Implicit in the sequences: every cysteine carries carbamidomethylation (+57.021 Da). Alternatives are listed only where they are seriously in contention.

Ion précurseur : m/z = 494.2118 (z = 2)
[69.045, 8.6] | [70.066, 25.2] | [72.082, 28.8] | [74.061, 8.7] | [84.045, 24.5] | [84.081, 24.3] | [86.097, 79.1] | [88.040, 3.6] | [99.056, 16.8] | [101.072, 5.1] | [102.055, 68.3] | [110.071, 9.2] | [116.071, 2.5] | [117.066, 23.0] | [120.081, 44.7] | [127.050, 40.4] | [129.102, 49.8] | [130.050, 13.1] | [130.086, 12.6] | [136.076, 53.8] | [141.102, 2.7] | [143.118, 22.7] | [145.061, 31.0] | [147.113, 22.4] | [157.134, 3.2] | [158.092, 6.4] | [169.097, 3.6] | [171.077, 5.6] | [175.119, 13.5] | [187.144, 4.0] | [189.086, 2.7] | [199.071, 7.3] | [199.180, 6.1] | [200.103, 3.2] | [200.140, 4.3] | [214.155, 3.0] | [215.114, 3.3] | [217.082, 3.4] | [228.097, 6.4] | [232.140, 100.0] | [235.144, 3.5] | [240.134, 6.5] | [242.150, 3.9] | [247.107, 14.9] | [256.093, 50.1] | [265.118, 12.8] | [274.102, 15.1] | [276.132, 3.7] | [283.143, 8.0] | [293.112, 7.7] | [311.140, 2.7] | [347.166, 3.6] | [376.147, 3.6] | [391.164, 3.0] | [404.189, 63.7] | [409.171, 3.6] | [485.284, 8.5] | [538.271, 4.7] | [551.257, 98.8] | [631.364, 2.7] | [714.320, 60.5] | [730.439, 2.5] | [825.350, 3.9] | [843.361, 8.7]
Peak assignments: 84.05 -> immonium E-H2O, 102.06 -> immonium E, 117.07 -> a2, 120.08 -> immonium F, 127.05 -> b2-H2O, 136.08 -> immonium Y, 145.06 -> b2, 158.09 -> y1-NH3, 175.12 -> y1, 189.09 -> internal SE-CO, 199.07 -> internal SE-H2O, 215.11 -> y2-NH3, 217.08 -> internal SE, 232.14 -> y2, 256.09 -> b3-H2O, 265.12 -> internal EY-CO, 274.10 -> b3, 276.13 -> y5²⁺, 283.14 -> internal YF-CO, 293.11 -> internal EY, 311.14 -> internal YF, 347.17 -> y3, 404.19 -> y4, 551.26 -> y5, 714.32 -> y6, 825.35 -> y7-H2O, 843.36 -> y7
Match: GSEYFGN(+0.98)GR (0.99)
Modified residues: deamidation on N7 | Chemical formula: C42H58N12O16 | Calculated monoisotopic mass: 986.4094 Da | Order taken from the database: G1-S2

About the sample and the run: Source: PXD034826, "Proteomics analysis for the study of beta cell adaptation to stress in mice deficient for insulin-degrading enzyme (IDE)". organism=Mus musculus. Conditions of this sample: strain: NOD; material: pancreatic islets. The sample was digested using trypsin. Run on timsTOF. These are deconvoluted peaks, so an ion of higher charge, the precursor included, can appear at its 1+ m/z.